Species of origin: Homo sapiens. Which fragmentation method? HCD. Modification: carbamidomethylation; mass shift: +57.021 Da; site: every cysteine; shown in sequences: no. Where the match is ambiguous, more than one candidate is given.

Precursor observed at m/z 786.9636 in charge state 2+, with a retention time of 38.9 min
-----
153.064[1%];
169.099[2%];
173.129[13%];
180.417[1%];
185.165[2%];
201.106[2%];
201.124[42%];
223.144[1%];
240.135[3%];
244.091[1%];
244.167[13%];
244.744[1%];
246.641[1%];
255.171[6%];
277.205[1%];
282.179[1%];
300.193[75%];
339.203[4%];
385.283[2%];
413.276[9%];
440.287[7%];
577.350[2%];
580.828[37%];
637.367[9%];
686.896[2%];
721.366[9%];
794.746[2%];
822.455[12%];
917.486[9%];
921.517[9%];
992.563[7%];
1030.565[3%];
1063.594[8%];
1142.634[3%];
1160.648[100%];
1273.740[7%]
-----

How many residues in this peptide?
The peptide is 16 residues long.

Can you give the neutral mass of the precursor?
From (m/z − 1.00728) × 2 we get 1571.913 Da.

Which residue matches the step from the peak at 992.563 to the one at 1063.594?
With a residue mass of 71.037, alanine (A) matches the gap of 71.031.

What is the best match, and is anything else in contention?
{"SIVLPAAVSSAHPVPK": "99%"}

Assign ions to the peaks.
1160.648: y12; 300.193: b3; 201.124: b2; 580.828: y12²⁺; 244.167: y2; 173.129: a2; 822.455: y8; 637.367: y13²⁺; 413.276: b4; 921.517: y9; 1063.594: y11; 1273.740: y13; 440.287: y4; 992.563: y10; 339.203: PAAV internal; 1142.634: y12-H2O; 240.135: PAA internal; 686.896: y14²⁺; 577.350: y5; 385.283: a4; 169.099: PA internal; 282.179: b3-H2O

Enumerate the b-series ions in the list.
b2, b3 and b4.

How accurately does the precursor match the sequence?
Using the theoretical m/z of 786.9590, one obtains an error of +5.8 ppm.